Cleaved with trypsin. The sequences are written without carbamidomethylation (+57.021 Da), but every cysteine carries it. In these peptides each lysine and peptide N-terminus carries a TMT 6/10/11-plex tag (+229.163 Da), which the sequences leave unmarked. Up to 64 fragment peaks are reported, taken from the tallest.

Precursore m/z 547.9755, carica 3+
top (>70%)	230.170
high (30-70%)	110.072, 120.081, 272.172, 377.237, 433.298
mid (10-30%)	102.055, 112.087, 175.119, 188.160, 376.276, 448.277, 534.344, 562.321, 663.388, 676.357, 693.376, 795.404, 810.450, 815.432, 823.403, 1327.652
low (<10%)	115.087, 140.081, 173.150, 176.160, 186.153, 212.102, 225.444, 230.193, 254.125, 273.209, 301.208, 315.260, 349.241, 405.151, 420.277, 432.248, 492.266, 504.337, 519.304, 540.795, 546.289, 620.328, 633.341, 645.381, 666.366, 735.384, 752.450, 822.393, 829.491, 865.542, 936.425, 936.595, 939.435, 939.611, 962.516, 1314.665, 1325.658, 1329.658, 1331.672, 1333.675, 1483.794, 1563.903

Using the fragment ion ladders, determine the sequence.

Converting the precursor at m/z 547.9755 (3+) to neutral mass gives 1640.905 Da.

Take water plus a proton (19.018) as the start and read the y series from the C-terminus:
y1 376.276: +357.258 = K(+229.16)
y2 433.298: +57.022 = G
y3 534.344: +101.046 = T
y4 663.388: +129.044 = E
y5 810.450: +147.062 = F
MH+ exceeds the last y ion by 831.46, corresponding to an unresolved gap

b-ion series, N-terminus onward, starting at 1.007 (a proton):
b1 377.237: +376.230 = F with the terminal +229.16
b2 448.277: +71.040 = A
b3 562.321: +114.044 = N
b4 676.357: +114.036 = N

The complement of y 810.450 lies 156.11 from b 676.357: R

The match is FANNRFETGK (calculated mass 1640.904 Da).

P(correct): 99%
Marked peaks:
- 102.055: Imm-E
- 112.087: Imm-R-NH3
- 120.081: Imm-F
- 230.170: intact tag
- 349.241: a1
- 376.276: y1
- 377.237: b1
- 420.277: a2
- 433.298: y2
- 448.277: b2
- 534.344: y3
- 540.795: y7++
- 562.321: b3
- 633.341: y9++
- 645.381: y4-H2O
- 663.388: y4
- 676.357: b4
- 810.450: y5
- 815.432: b5-NH3
- 962.516: b6-NH3